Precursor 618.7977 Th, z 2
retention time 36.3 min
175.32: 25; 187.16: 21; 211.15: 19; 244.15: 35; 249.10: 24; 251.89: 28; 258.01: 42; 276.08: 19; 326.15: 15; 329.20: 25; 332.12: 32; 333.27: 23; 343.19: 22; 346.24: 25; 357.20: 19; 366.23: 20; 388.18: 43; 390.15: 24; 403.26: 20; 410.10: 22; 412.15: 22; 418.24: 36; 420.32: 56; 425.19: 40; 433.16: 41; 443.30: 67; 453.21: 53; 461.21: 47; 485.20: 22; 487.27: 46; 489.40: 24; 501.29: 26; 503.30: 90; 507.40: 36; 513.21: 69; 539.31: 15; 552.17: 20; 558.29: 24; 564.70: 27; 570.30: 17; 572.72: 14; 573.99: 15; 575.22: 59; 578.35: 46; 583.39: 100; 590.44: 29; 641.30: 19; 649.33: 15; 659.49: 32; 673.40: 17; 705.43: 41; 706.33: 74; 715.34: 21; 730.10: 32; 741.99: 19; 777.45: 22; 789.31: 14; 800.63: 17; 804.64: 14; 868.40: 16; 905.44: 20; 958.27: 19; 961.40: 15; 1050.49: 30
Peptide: SVASDAGAASSSAR - 99%
Error: +5.4 ppm; Matched intensity: 30%; Backbone bonds with an ion: 10 of 13; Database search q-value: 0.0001
Peak assignments: 175.32 (y1), 187.16 (b2), 258.01 (b3), 403.26 (y4-NH3), 420.32 (y4), 507.40 (y5), 513.21 (b6-H2O), 570.30 (b7-H2O), 575.22 (y13++), 578.35 (y6), 641.30 (b8-H2O), 649.33 (y7), 659.49 (b8), 706.33 (y8), 777.45 (y9), 961.40 (y11-H2O), 1050.49 (y12)

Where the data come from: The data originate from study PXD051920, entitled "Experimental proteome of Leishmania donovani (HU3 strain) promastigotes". The sample was prepared from Leishmania donovani. Digestion enzyme: trypsin. Mass spectrometer used: LTQ Orbitrap Velos. Expect fragment mass errors of up to 0.5 m/z.